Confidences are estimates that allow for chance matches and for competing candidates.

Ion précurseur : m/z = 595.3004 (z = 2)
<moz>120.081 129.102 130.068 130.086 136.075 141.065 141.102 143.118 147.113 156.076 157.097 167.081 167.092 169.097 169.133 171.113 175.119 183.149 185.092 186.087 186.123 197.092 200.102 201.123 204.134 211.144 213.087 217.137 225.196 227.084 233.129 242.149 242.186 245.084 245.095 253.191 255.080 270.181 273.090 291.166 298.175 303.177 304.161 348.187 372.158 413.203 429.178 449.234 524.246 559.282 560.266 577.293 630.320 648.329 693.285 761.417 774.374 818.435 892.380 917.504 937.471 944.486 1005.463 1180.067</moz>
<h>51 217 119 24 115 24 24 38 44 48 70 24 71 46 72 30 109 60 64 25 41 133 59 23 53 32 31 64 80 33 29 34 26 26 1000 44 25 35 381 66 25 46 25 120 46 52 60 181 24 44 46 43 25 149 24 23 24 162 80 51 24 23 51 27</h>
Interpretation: (+26.02)-DMVGIAQTGSGK, high, 85%
Modifications: an acetaldehyde adduct on the N-terminus | Theoretical neutral mass: 1188.5809 Da | Explained intensity: 63% | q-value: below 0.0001 | Protein match: Probable ATP-dependent RNA helicase DDX17 (DDX17, Q92841) | Stretches of unproven order: D1-M2
Peak annotations: [(245.095, "a2"), (273.090, "b2"), (129.102, "y1-H2O"), (449.234, "y5"), (818.435, "y9"), (648.329, "y7"), (348.187, "y4"), (157.097, "int(VG)"), (291.166, "y3"), (429.178, "b4"), (200.102, "int(AQ)"), (204.134, "y2"), (917.504, "y10"), (372.158, "b3"), (560.266, "y6-NH3"), (147.113, "y1"), (559.282, "y6-H2O"), (577.293, "y6"), (186.123, "y2-H2O"), (143.118, "int(GI-CO)"), (270.181, "int(VGI)"), (242.149, "int(GIA)"), (171.113, "int(GI)"), (255.080, "b2-H2O"), (630.320, "y7-H2O"), (130.086, "y1-NH3"), (761.417, "y8")]

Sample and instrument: Organism: Homo sapiens. Peptides were generated by digestion with trypsin. The instrument was Q Exactive HF, and the fragmentation method was HCD.